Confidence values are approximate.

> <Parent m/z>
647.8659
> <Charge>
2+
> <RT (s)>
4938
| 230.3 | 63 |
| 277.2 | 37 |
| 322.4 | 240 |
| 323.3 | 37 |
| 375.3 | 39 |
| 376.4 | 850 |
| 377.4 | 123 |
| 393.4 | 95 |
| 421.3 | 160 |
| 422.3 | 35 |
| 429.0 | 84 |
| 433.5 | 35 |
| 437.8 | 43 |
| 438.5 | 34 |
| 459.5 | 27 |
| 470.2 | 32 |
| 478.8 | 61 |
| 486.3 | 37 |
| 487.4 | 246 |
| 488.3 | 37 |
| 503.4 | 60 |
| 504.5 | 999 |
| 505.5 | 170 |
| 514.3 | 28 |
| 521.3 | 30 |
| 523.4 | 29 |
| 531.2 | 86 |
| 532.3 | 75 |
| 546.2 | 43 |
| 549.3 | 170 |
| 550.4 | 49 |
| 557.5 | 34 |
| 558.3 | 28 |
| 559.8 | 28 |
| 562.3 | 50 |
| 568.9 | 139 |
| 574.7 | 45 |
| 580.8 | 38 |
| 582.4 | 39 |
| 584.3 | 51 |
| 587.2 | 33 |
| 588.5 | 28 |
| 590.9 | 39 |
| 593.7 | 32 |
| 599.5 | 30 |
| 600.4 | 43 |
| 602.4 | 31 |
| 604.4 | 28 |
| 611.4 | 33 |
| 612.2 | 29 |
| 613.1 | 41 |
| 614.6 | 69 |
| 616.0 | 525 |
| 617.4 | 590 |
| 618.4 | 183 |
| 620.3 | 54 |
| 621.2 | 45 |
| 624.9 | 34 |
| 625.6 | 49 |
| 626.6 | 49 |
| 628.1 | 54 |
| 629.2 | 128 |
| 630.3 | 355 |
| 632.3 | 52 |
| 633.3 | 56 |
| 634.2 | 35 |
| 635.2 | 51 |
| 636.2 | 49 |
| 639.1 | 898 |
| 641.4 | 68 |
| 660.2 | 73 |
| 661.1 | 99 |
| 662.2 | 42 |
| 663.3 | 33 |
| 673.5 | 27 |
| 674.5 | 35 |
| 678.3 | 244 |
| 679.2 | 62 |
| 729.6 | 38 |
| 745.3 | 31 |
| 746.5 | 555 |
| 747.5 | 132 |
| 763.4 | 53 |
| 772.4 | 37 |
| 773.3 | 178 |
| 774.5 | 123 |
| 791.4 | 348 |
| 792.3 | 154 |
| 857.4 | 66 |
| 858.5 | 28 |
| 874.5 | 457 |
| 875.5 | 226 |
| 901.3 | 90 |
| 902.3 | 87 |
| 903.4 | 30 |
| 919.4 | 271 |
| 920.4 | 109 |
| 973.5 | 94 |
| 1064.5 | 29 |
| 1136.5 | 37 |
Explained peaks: 376.4 y1 | 504.5 y2 | 617.4 y3 | 746.5 y4 | 874.5 y5 | 973.5 y6 | 487.4 y6 2+ | 568.9 y7 2+ | 421.3 b4 | 549.3 b5 | 678.3 b6 | 791.4 b7 | 919.4 b8 | 486.3 y2-H2O | 600.4 y3-NH3 | 429.0 y5-H2O 2+ | 531.2 b5-H2O | 773.3 b7-H2O | 901.3 b8-H2O | 763.4 a7 | 639.1 prec-H2O 2+ | 377.4 y1 M+1 | 422.3 b4 M+1 | 505.5 y2 M+1 | 550.4 b5 M+1 | 618.4 y3 M+1 | 679.2 b6 M+1 | 747.5 y4 M+1 | 792.3 b7 M+1 | 875.5 y5 M+1 | 920.4 b8 M+1
Best match: TGYVQELQK(tmt)
Match confidence: very high, 99%
Could also be: n/a
Modifications: a TMT 6/10/11-plex tag on K9
Monoisotopic mass: 1293.7132 Da
Explained intensity: 65%
Bond coverage: 7 of 8
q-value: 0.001
Source protein: Follistatin-related protein 1 (Fstl1, Q62356)
Position in protein: 282-290
Observed mass: 1293.717 Da
Order not shown by the fragments: T1-G2

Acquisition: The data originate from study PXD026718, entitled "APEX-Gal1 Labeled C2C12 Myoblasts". The sample under study is from Mus musculus. Lysate methanol-precipitated, dissolved in urea, reduced with TCEP, alkylated with iodoacetamide, biotinylated proteins enriched on streptavidin beads, trypsin digested, TMT labeled and pooled; EASY PepMap RSLC C18 nanoLC on Orbitrap Fusion Tribrid. Cleaved with trypsin. The mass spectrometer used was Orbitrap Fusion, with CID as the fragmentation method. MS2 resolution: low (0.5 m/z tolerance).